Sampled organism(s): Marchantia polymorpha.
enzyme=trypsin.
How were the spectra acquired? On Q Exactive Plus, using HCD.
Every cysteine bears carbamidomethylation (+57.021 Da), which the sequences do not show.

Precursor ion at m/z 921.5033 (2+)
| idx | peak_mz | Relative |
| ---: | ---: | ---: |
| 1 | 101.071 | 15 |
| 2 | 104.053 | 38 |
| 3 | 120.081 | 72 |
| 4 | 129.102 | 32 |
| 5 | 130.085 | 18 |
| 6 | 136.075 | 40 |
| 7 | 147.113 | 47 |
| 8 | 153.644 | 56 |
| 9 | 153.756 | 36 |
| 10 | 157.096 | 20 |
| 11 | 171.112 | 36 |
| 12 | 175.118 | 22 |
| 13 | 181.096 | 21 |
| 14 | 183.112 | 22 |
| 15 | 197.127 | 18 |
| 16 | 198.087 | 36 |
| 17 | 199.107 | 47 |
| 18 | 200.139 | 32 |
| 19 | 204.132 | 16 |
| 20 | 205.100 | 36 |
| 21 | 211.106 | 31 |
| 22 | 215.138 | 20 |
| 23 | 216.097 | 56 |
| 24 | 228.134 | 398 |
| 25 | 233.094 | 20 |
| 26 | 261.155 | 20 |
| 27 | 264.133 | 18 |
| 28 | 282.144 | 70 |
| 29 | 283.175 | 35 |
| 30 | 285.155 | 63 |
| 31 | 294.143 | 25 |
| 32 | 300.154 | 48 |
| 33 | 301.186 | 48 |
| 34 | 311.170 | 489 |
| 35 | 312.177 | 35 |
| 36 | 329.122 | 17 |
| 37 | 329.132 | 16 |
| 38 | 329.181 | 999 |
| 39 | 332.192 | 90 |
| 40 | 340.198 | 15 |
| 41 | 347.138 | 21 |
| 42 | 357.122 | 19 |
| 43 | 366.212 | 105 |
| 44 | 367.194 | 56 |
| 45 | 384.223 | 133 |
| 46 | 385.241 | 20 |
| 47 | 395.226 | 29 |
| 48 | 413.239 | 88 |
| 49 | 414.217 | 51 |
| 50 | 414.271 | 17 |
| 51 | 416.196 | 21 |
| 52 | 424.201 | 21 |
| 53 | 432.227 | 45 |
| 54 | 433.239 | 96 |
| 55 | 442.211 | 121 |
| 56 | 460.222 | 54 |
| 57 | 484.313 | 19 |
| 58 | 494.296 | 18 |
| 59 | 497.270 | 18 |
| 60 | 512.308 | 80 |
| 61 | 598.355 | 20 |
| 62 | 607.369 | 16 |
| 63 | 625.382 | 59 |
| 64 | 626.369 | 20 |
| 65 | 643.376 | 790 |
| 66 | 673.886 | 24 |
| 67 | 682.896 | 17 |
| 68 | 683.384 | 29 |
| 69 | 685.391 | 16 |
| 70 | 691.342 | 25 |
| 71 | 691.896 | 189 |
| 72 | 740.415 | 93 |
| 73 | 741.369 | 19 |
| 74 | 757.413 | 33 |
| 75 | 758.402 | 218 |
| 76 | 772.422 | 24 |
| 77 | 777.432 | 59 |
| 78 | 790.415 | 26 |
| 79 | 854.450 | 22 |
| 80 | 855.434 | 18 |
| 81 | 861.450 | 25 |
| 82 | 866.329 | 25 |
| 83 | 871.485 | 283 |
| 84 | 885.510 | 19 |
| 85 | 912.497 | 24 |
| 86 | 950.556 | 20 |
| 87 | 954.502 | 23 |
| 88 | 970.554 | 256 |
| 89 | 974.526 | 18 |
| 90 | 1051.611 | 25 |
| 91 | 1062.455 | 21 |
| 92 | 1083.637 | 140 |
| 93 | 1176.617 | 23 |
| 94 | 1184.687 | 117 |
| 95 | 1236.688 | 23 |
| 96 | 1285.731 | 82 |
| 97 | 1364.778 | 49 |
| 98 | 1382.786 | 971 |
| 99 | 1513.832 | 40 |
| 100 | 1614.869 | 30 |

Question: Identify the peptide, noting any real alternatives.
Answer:
* LNTMPTTLVLDPLTGQK (prob. 99%)

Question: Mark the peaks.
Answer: imm(Q) at 101.071; imm(M) at 104.053; y1-H2O at 129.102; y1-NH3 at 130.085; y1 at 147.113; PT-CO internal at 171.112; PT-H2O internal at 181.096; TL-H2O internal at 197.127; NT-H2O internal at 198.087; PT internal at 199.107; a2 at 200.139; TM-CO internal at 205.100; b2-NH3 at 211.106; TL internal at 215.138; NT internal at 216.097; b2 at 228.134; TM internal at 233.094; PTT-H2O internal at 282.144; PTT internal at 300.154; a3 at 301.186; b3-H2O at 311.170; b3 at 329.181; y3 at 332.192; NTM internal at 347.138; PTTL internal at 413.239; a4 at 432.227; y4 at 433.239; b4-H2O at 442.211; b4 at 460.222; PLTGQ internal at 497.270; PTTLV internal at 512.308; y6 at 643.376; y13-H2O++ at 682.896; y13-NH3++ at 683.384; y13++ at 691.896; y14++ at 757.413; y7 at 758.402; b8-NH3 at 855.434; y8 at 871.485; precursor-H2O++ at 912.497; b9-NH3 at 954.502; y9 at 970.554; y10 at 1083.637; y11 at 1184.687; y12 at 1285.731; y13-H2O at 1364.778; y13 at 1382.786; y14 at 1513.832; y15 at 1614.869

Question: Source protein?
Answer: UBX domain-containing protein (Mp_7g13780, A0AAF6BZA8), residues 252 to 268 (not unique: other genes encoding it, 1).

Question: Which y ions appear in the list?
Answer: y1, y3, y4, y6, y7, y8, y9, y10, y11, y12, y13, y14 and y15.

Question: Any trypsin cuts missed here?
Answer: There are none.